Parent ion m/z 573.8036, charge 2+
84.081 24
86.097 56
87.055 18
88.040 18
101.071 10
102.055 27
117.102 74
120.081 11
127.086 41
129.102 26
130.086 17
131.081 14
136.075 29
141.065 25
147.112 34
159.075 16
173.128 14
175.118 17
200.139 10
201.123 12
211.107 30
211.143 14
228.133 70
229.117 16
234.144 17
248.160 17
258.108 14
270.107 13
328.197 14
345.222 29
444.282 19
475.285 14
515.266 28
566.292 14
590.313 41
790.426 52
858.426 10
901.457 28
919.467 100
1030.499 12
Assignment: VQETVDNLTK
Confidence: confident, 99%
Alternatives: none close
Molecular formula: C48H83N13O19
Precursor mass error: -0.1 ppm
Matched intensity: 64%
Source protein: DUF6298 domain-containing protein (Fjoh_4090, A5FCG5)
Location: 650-659
Neutral mass: 1145.593 Da
Order taken from the database: V1-Q2, T4-V5, N7-L8
Ions assigned:
- y1, 147.112
- y2, 248.160
- y4, 475.285
- y5, 590.313
- y7, 790.426
- y8, 919.467
- b2, 228.133
- y1-H2O, 129.102
- y1-NH3, 130.086
- y8-H2O, 901.457
- y9-NH3, 1030.499
- y9-H2O++, 515.266
- b2-NH3, 211.107
- a2, 200.139
- int TV-CO, 173.128
- int TV, 201.123
- int QE, 258.108
- imm(K-NH3), 84.081
- imm(L/I), 86.097
- imm(N), 87.055
- imm(D), 88.040
- imm(Q), 101.071
- imm(E), 102.055

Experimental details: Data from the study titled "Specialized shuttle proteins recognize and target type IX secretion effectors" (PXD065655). This one is from Flavobacterium johnsoniae. The sample: strain: CJ1827 (streptomycin-resistant derivative of ATCC 17061); material: cell lysate; medium: Casitone Yeast Extract (CYE); extract: anti-GFP co-immunoprecipitation after DSSO cross-linking. Enzyme: trypsin. Data acquired on Q Exactive Plus. The peak lists were processed by MaxQuant, which moves fragments of known charge to their 1+ m/z.